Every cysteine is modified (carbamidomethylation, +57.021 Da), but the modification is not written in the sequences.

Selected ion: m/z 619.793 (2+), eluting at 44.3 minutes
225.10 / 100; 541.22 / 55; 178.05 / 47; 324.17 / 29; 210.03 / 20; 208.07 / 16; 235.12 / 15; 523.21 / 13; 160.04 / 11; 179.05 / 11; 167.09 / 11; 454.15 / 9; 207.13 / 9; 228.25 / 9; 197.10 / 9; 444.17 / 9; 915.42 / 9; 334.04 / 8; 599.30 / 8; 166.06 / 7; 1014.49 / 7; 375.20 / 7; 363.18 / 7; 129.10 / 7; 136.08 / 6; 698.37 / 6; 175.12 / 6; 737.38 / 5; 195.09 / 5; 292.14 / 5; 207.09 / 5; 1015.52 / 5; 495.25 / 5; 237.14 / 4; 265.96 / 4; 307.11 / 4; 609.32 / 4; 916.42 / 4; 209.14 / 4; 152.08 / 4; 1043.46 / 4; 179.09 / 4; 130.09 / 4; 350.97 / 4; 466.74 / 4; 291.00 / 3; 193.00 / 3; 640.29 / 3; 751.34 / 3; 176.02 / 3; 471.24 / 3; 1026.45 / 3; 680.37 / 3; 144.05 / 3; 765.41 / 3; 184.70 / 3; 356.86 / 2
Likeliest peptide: SHVFQVPHGAC
Conf.: very strong, 99%
Also possible: none found
PTMs: only the fixed ones
Calculated mass: 1237.5662 Da
Matched intensity: 60%
Cleavages seen: 9 of 10
Specificity: one end was not made by the enzyme
Residues the ladder does not order: S1-H2
Labelled peaks:
167.09 int(HG-CO)
179.05 y1
195.09 int(HG)
197.10 a2
207.09 b2-H2O
207.13 int(PH-CO)
209.14 int(HV-CO)
225.10 b2
235.12 int(PH)
237.14 int(HV)
292.14 int(PHG)
307.11 y3
324.17 b3
363.18 int(PHGA)
375.20 int(VFQ)
444.17 y4
466.74 b8²⁺
471.24 b4
495.25 b9²⁺
541.22 y5
599.30 b5
640.29 y6
698.37 b6
751.34 y7-NH3
915.42 y8
1014.49 y9

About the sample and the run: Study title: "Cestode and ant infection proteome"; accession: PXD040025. Organism of origin: Temnothorax nylanderi. Protein digestion was performed with trypsin. Peptides were fragmented with HCD and the spectra were recorded on Q Exactive HF.